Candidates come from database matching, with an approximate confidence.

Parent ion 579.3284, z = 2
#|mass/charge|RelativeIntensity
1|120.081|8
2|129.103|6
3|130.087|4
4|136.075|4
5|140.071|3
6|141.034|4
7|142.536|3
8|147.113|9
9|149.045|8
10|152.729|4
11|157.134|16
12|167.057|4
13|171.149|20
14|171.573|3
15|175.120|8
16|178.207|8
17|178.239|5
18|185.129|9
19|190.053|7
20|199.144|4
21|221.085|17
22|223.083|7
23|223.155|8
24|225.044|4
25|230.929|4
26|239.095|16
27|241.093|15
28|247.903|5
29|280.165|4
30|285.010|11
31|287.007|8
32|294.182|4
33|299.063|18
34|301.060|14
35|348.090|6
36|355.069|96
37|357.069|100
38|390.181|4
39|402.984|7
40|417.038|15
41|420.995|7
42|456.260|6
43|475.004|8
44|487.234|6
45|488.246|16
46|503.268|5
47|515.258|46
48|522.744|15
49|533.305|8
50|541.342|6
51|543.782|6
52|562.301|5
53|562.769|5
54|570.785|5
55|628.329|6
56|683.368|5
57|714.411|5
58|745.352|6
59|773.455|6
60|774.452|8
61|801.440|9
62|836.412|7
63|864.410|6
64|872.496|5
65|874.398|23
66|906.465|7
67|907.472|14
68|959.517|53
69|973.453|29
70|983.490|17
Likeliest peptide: VVSASLLPSER
Confidence: 90%
Mass error: -2.5 ppm | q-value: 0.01 | Residues the ladder does not order: P8-E10
Matched peaks: [(959.517, "y9"), (171.149, "a2"), (488.246, "y4"), (801.440, "y7"), (175.120, "y1"), (872.496, "y8"), (714.411, "y6"), (199.144, "b2")]

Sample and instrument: Organisms in this study: Spodoptera frugiperda and Trichoplusia ni. Sample details: strain: High Five; material: cells; extract: tryptic peptides, high pH reversed-phase prefractionated; method: MaxQuant Andromeda peak list, HCD FTMS. The sample was digested using trypsin. The peak lists were processed by MaxQuant, which moves fragments of known charge to their 1+ m/z.